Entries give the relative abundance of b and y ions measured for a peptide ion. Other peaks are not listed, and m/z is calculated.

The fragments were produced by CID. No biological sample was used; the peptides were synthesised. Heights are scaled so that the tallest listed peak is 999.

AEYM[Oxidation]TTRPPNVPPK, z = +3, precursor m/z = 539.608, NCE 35
- [201.087,80] <b2>
- [341.218,20] <y3>
- [364.150,30] <b3>
- [374.721,30] <y7^2>
- [435.195,70] <b7^2>
- [452.772,70] <y8^2>
- [503.296,120] <y9^2>
- [511.186,70] <b4>
- [532.247,20] <b9^2>
- [554.330,160] <y5>
- [612.233,10] <b5>
- [627.337,170] <y11^2>
- [638.803,20] <b11^2>
- [651.382,10] <y6>
- [708.869,999] <y12^2>
- [748.435,70] <y7>
- [773.390,50] <y13^2>

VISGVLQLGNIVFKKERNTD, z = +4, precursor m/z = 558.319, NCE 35
- [213.160,20] <b2>
- [592.332,20] <y15^3>
- [644.362,20] <y17^3>
- [673.372,999] <y18^3>
- [711.067,110] <y19^3>
- [767.423,30] <y13^2>

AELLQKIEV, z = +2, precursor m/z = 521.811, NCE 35
- [201.087,130] <b2>
- [247.129,120] <y2>
- [314.171,160] <b3>
- [360.213,30] <y3>
- [398.750,110] <b7^2>
- [421.771,170] <y7^2>
- [427.255,160] <b4>
- [463.271,999] <b8^2>
- [486.292,10] <y8^2>
- [488.308,130] <y4>
- [555.314,120] <b5>
- [616.366,260] <y5>
- [683.409,70] <b6>
- [729.451,190] <y6>
- [796.493,629] <b7>
- [842.535,220] <y7>
- [925.535,360] <b8>

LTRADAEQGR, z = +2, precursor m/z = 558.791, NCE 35
- [175.119,128] <y1>
- [215.139,77] <b2>
- [232.140,51] <y2>
- [338.156,13] <y6^2>
- [360.199,973] <y3>
- [371.240,269] <b3>
- [379.196,38] <b7^2>
- [442.277,115] <b4>
- [443.225,205] <b8^2>
- [451.726,179] <y8^2>
- [471.736,51] <b9^2>
- [489.242,141] <y4>
- [502.249,948] <y9^2>
- [628.341,166] <b6>
- [675.306,320] <y6>
- [746.343,602] <y7>
- [757.384,999] <b7>
- [885.442,461] <b8>
- [942.464,256] <b9>